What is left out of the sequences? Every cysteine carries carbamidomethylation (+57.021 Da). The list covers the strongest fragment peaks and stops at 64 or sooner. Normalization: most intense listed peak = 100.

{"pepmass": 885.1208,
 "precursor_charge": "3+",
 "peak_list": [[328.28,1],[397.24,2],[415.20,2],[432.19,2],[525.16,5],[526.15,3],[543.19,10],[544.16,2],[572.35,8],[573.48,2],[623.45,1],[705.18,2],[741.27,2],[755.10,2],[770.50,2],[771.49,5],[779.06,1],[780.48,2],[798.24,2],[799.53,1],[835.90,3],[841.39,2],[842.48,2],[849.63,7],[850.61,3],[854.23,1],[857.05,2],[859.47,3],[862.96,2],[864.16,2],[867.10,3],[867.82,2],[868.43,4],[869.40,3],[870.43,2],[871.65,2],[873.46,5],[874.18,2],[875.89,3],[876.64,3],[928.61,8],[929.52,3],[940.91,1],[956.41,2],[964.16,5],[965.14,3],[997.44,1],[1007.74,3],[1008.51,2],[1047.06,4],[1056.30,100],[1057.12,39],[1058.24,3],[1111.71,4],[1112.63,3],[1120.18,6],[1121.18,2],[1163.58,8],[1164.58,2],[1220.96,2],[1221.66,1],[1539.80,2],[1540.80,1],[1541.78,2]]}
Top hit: DPDSQPSAASPLGGNIFAQIDPTVKK (90%)
Elemental formula: C116H185N31O40 | Error: +0.4 ppm | Explained intensity: 50% | Bond coverage: 8 of 25 | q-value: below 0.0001 | Measured neutral mass: 2652.341 Da
Peak labels:
b(4)	415.20
b(5)-H2O	525.16
b(5)	543.19
b(5) isotope	544.16
y(5)	572.35
y(5) isotope	573.48
b(8)	798.24
y(16)++	849.63
y(19)++	964.16
y(20)++	1007.74
y(21)++	1056.30
y(22)++	1120.18
y(23)++	1163.58

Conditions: Sample origin: Magallana gigas. Sample details: material: gill mitochondria; extract: phosphoprotein-enriched mitochondrial proteins. The peptides result from digestion with trypsin. Expect fragment mass errors of up to 0.5 m/z.